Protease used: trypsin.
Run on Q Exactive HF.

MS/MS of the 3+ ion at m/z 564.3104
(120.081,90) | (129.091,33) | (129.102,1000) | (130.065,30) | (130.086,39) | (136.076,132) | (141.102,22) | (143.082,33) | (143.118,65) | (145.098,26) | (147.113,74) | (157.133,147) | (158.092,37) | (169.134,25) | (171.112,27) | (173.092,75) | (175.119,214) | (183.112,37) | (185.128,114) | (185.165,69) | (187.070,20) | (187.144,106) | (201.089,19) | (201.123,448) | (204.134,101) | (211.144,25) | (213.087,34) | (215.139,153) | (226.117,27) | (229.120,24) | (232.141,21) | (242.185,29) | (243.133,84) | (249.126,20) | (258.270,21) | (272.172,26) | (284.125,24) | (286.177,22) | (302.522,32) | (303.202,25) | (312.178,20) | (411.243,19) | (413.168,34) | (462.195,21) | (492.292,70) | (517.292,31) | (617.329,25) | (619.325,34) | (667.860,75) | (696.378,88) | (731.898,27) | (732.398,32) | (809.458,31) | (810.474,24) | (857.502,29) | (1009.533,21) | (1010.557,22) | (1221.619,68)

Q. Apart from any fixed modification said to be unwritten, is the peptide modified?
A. No, there is none to report.

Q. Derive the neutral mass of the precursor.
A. Neutral mass: 1689.909 Da; formula: (m/z − 1.00728) × 3.

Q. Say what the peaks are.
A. 175.119 y1 +R, 232.141 y2 +G, 492.292 y4 +LF, 617.329 y10(2+), 667.860 y11(2+) +T, 731.898 y12(2+) +K, 229.120 b2 +DL, 286.177 b5(2+) +KTL, 158.092 y1-NH3, 201.123 a2, 120.081 immonium F, 732.398 y12(2+) 13C

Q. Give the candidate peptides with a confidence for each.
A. {"DLKTLELDRDLFGR": 0.99}